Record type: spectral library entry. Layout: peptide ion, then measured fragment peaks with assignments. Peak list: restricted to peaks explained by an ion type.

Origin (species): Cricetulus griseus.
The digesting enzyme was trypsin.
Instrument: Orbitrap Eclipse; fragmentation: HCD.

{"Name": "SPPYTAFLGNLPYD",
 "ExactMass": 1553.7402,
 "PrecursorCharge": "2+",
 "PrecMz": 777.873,
 "MZ": [185.093, 285.157, 297.108, 394.160, 445.210, 459.224, 617.294, 736.368, 764.364, 877.450, 934.458, 1030.494, 1048.510, 1144.573, 1161.597],
 "intensity": [11, 9, 26, 100, 8, 10, 12, 8, 18, 13, 14, 11, 24, 14, 23],
 "ann": ["b2", "internal-LGN", "y2", "y3", "b4", "internal-PPYT", "b6", "a7", "b7", "b8", "b9", "b10-H2O", "b10", "b11-NH3", "b11"]}
Posterior probability: 0.99

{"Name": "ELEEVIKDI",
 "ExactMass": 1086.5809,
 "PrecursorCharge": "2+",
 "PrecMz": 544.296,
 "MZ": [132.102, 215.139, 225.123, 229.118, 241.082, 242.187, 243.133, 244.130, 247.128, 259.092, 340.148, 354.163, 357.213, 358.160, 372.179, 375.224, 456.280, 471.247, 483.208, 488.307, 501.222, 582.274, 587.376, 600.286, 716.420, 827.450, 845.457, 938.490],
 "intensity": [12, 100, 41, 23, 18, 30, 26, 9, 12, 38, 10, 22, 11, 24, 9, 85, 8, 12, 32, 42, 6, 16, 23, 7, 25, 16, 27, 10],
 "ann": ["y1", "a2", "b2-H2O", "y2-H2O", "internal-EE-H2O", "internal-IK", "b2", "internal-KD", "y2", "internal-EE", "internal-EEV-H2O", "b3-H2O", "y3-H2O", "internal-EEV", "b3", "y3", "internal-VIKD", "internal-LEEV", "b4-H2O", "y4", "b4", "b5-H2O", "y5", "b5", "y6", "y7-H2O", "y7", "b8-H2O"]}
Posterior probability: 0.99

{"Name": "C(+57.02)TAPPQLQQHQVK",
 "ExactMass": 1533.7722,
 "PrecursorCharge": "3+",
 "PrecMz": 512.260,
 "MZ": [234.090, 244.071, 246.180, 262.084, 315.111, 323.171, 333.122, 401.560, 496.269, 498.266, 553.307, 593.320, 601.834, 639.354, 750.383, 767.416, 880.500, 1105.608],
 "intensity": [24, 15, 5, 15, 17, 8, 10, 12, 9, 5, 33, 11, 100, 8, 7, 10, 11, 21],
 "ann": ["a2", "b2-H2O", "y2", "b2", "b3-H2O", "internal-PPQ", "b3", "y10³⁺", "y8-NH3²⁺", "internal-QLQQ", "y9²⁺", "y10-NH3²⁺", "y10²⁺", "y5", "y6-NH3", "y6", "y7", "y9"]}
Posterior probability: 0.99

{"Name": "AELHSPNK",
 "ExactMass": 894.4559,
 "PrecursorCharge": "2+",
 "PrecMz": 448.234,
 "MZ": [101.106, 102.055, 110.071, 129.102, 130.086, 147.112, 173.091, 201.086, 226.116, 261.154, 291.653, 348.195, 358.208, 403.706, 439.235, 445.241, 451.223, 538.258, 564.280, 582.297, 695.385],
 "intensity": [4, 9, 21, 100, 11, 17, 12, 17, 3, 4, 6, 7, 8, 4, 10, 12, 4, 5, 4, 8, 7],
 "ann": ["imm(K)", "imm(E)", "imm(H)", "y1-H2O", "y1-NH3", "y1", "a2", "b2", "b4²⁺", "y2", "y5²⁺", "y6²⁺", "y3", "y7-H2O²⁺", "precursor-H2O²⁺", "y4", "b4", "b5", "y5-H2O", "y5", "y6"]}
Posterior probability: 0.99

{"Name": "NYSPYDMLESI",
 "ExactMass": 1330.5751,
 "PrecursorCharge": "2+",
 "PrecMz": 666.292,
 "MZ": [201.123, 215.141, 217.080, 217.137, 219.133, 243.134, 245.131, 250.119, 261.086, 261.121, 278.113, 330.165, 365.146, 376.150, 463.185, 507.192, 740.290, 854.308, 871.327],
 "intensity": [20, 9, 8, 9, 100, 19, 9, 49, 14, 8, 47, 12, 9, 40, 20, 23, 12, 9, 19],
 "ann": ["y2-H2O", "internal-LE-CO", "internal-ES", "internal-ML-CO", "y2", "internal-LE", "internal-ML", "a2", "b2-NH3", "internal-PY", "b2", "y3-H2O", "b3", "internal-PYD", "internal-SPYD", "internal-PYDM", "b6", "b7-NH3", "b7"]}
Posterior probability: 0.99

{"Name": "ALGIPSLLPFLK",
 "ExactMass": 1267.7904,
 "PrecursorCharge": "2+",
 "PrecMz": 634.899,
 "MZ": [143.118, 147.112, 157.133, 171.114, 185.093, 185.128, 201.123, 242.149, 245.128, 260.196, 280.165, 284.198, 298.175, 327.238, 355.234, 358.212, 411.259, 457.788, 486.305, 504.316, 617.400, 655.381, 730.482, 817.519, 896.563, 914.568, 1084.675],
 "intensity": [22, 3, 23, 1, 2, 21, 3, 63, 4, 3, 2, 2, 5, 32, 6, 3, 6, 22, 2, 40, 5, 3, 5, 5, 1, 100, 8],
 "ann": ["internal-LG-CO", "y1", "a2", "internal-LG", "internal-PS", "b2", "internal-SL", "b3", "internal-PF", "y2", "internal-IPS-H2O", "internal-LGI", "internal-IPS", "a4", "b4", "internal-LPF", "internal-IPSL", "y8²⁺", "y4-H2O", "y4", "y5", "internal-PSLLPF", "y6", "y7", "y8-H2O", "y8", "y10"]}
Posterior probability: 0.99